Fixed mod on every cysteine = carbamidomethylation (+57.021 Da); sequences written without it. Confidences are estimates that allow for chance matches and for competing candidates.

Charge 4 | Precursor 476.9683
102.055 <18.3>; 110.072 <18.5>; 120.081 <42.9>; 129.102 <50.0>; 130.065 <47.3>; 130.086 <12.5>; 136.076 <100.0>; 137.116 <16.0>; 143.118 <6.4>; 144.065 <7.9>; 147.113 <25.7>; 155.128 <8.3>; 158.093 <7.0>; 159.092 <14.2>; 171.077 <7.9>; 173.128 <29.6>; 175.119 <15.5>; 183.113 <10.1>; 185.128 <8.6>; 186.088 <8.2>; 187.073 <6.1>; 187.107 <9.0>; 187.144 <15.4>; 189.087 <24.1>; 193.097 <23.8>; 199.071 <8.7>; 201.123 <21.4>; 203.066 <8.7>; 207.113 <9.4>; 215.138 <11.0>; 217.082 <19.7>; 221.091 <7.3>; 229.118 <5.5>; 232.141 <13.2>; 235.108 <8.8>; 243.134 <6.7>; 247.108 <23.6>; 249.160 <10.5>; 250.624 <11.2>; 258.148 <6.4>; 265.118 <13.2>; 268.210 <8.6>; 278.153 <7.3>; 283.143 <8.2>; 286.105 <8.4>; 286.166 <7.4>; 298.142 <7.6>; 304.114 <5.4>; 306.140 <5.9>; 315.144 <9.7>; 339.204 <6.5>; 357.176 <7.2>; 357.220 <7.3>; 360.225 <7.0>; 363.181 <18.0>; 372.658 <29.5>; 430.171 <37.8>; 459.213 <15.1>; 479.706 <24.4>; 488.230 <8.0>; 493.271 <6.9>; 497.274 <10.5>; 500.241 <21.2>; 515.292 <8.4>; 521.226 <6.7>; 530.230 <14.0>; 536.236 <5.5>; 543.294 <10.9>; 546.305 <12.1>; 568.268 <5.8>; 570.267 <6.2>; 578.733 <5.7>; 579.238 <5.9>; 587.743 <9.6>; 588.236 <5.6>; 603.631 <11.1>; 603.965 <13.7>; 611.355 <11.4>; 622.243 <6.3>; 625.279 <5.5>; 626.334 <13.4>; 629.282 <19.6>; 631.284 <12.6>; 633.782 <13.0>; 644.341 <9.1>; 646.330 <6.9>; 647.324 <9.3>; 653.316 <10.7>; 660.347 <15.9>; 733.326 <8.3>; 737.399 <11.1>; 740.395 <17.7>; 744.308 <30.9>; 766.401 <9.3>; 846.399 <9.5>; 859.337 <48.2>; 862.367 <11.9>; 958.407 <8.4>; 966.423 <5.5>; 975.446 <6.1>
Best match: KVEWTSDTVDN(+0.98)EHMGR
How sure: near certain, 99%
Mods: deamidation on N11 | Monoisotopic mass: 1903.8370 Da | Share of listed intensity explained: 32% | Protein's organism: Homo sapiens | Order not shown by the fragments: K1-W4
Labelled peaks: 102.055 (imm(E)), 110.072 (imm(H)), 158.093 (y1-NH3), 159.092 (imm(W)), 175.119 (y1), 232.141 (y2), 250.624 (y4²⁺), 286.105 (int TSD-H2O), 304.114 (int TSD), 306.140 (y5-H2O²⁺), 315.144 (y5²⁺), 339.204 (b3-H2O), 363.181 (y3), 372.658 (y6²⁺), 430.171 (y7²⁺), 479.706 (y8²⁺), 500.241 (y4), 521.226 (y9-H2O²⁺), 530.230 (y9²⁺), 543.294 (b4), 578.733 (y10-H2O²⁺), 579.238 (y10-H2O²⁺ M+1), 587.743 (y10²⁺), 626.334 (b5-H2O), 629.282 (y5), 644.341 (b5), 744.308 (y6), 846.399 (b7), 859.337 (y7), 958.407 (y8)

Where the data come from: Taxon: Homo sapiens. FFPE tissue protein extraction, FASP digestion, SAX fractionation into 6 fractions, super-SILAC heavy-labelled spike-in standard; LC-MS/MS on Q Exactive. Sample conditions: material: prostate tissue, FFPE radical prostatectomy; extract: whole cell protein extract, FASP digest; method: super-SILAC spike-in, SAX fractionation, Q Exactive. Proteolysis was carried out with trypsin. Fragmentation by HCD.